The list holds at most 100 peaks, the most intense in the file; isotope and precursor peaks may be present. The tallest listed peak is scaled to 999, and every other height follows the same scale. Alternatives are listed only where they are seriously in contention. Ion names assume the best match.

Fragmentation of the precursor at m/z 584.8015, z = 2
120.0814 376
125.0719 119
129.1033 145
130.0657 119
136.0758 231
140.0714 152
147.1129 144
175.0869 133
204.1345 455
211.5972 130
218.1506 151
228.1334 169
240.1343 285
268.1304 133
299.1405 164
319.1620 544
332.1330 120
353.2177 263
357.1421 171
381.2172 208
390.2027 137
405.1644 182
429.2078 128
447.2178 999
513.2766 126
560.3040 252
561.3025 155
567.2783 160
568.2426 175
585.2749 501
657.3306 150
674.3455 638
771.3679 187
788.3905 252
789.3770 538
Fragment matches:
| m/z | ion |
|---|---|
| 147.1129 | y1 +K |
| 204.1345 | y2 +G |
| 319.1620 | y3 +D |
| 390.2027 | y4 +A |
| 447.2178 | y5 +G |
| 560.3040 | y6 +I |
| 674.3455 | y7 +N |
| 788.3905 | y8 +N |
| 268.1304 | b3 +(pyro)-QGV |
| 381.2172 | b4 +L |
| 129.1033 | y1-H2O |
| 429.2078 | y5-H2O |
| 657.3306 | y7-NH3 |
| 771.3679 | y8-NH3 |
| 240.1343 | a3 |
| 353.2177 | a4 |
| 228.1334 | int(LN) |
| 561.3025 | y6 iso1 |
Putative IDs:
- (pyro)-QGVLNNIGADGK - confident, 99%
Modified residues: cyclisation to pyroglutamate on the N-terminus | Molecular formula: C49H81N15O18 | Precursor error: +0.0 ppm | Matched intensity: 60% | Cleavages seen: 9 of 11 | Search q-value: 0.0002 | Source protein: glucan 1,4-alpha-glucosidase (AO090003000321, Q2ULP9) | Location: 43-54 | Organism: Aspergillus oryzae | Precursor neutral mass: 1167.588 Da | Order taken from the database: Q1-V3

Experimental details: The study's record names Lathyrus oleraceus and Aspergillus oryzae RIB40. Sample conditions: material: aqueous extract of colonized pea; time: 7 days; medium: whole yellow pea (solid-state fermentation). The digesting enzyme was trypsin. The instrument used was Orbitrap Exploris 480.